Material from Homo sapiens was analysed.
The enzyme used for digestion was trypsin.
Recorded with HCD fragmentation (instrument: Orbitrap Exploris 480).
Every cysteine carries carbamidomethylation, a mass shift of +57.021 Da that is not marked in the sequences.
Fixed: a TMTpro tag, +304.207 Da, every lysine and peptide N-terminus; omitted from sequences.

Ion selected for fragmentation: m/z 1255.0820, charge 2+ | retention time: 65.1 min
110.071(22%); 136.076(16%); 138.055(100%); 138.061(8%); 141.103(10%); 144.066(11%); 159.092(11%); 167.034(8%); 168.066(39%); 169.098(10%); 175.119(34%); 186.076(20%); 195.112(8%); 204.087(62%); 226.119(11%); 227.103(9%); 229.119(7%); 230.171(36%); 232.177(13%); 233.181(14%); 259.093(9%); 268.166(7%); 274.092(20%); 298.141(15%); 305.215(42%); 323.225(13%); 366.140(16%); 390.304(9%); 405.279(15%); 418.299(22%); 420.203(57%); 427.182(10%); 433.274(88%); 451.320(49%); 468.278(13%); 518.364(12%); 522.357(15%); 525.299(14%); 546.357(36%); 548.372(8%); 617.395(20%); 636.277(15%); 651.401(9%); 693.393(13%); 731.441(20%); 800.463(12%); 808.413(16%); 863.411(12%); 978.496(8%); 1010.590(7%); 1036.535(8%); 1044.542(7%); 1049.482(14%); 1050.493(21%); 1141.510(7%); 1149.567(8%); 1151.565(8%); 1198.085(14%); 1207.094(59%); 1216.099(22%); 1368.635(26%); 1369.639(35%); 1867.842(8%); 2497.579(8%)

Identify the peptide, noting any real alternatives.
QIANS(ph)QDGYVWQVTDMNR
Confidence: confident, 99%

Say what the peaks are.
136.08 immonium Y, 159.09 immonium W, 175.12 y1, 305.22 cleaved tag, 405.28 a1, 420.20 y3, 433.27 b1, 518.36 a2, 546.36 b2, 617.40 b3, 636.28 y5, 731.44 b4, 800.46 b5-H3PO4, 863.41 y7, 1049.48 y8, 1368.64 y11, 1369.64 y11 13C

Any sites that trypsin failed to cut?
No site was missed.